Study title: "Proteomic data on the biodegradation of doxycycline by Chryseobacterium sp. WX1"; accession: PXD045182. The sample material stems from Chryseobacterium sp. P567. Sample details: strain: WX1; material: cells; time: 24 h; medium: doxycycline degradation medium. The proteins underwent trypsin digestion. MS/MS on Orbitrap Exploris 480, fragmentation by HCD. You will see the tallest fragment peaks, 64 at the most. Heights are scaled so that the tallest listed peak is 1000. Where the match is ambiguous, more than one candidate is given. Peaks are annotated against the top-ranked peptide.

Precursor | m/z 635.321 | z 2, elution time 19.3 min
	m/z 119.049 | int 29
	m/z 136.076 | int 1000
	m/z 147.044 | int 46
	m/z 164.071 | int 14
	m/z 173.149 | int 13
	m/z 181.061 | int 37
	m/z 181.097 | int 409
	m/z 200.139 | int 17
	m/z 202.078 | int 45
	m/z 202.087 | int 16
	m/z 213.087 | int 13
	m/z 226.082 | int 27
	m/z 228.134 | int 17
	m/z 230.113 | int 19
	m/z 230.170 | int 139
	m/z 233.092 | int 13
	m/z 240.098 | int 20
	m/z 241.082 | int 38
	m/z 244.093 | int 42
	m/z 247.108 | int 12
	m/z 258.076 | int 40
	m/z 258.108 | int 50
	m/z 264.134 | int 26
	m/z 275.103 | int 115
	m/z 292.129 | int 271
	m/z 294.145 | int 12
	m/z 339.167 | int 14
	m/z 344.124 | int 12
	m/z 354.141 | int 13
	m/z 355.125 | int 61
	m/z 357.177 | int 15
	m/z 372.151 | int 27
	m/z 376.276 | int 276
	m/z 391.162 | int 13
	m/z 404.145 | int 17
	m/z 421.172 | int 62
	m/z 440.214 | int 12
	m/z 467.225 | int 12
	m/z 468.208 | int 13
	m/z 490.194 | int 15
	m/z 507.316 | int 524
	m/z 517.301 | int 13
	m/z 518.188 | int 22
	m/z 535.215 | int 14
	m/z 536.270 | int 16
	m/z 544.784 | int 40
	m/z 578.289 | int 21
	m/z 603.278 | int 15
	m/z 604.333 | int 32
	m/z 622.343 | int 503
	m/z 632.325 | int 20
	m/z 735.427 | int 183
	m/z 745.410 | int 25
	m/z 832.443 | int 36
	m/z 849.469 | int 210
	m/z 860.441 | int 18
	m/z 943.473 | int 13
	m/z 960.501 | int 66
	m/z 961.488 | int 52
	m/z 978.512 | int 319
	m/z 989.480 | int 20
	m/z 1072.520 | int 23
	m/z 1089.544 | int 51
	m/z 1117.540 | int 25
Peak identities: 376.28 is y1; 507.32 is y2; 622.34 is y3; 735.43 is y4; 849.47 is y5; 978.51 is y6; 292.13 is b2; 421.17 is b3; 535.22 is b4; 604.33 is y3-H2O; 832.44 is y5-NH3; 960.50 is y6-H2O; 961.49 is y6-NH3; 1089.54 is y7-NH3; 544.78 is y7-H2O^2; 275.10 is b2-NH3; 404.15 is b3-NH3; 518.19 is b4-NH3; 264.13 is a2; 200.14 is internal-NL-CO; 226.08 is internal-EN-H2O; 228.13 is internal-NL; 230.11 is internal-QE-CO; 240.10 is internal-QE-H2O; 244.09 is internal-EN; 258.11 is internal-QE; 339.17 is internal-ENL-H2O; 354.14 is internal-QEN-H2O; 357.18 is internal-ENL; 372.15 is internal-QEN; 136.08 is immonium Y; 230.17 is tag ion
Best candidate: YQENLDMK[TMT6plex] (prob. 99%)
Modifications: a TMT 6/10/11-plex tag on K8
Elemental formula: C52[13C]4H89N12[15N]O18S
Monoisotopic mass: 1268.6274 Da
Explained intensity: 80%
Bond coverage: 6 of 7
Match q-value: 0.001
Precursor neutral mass: 1268.627 Da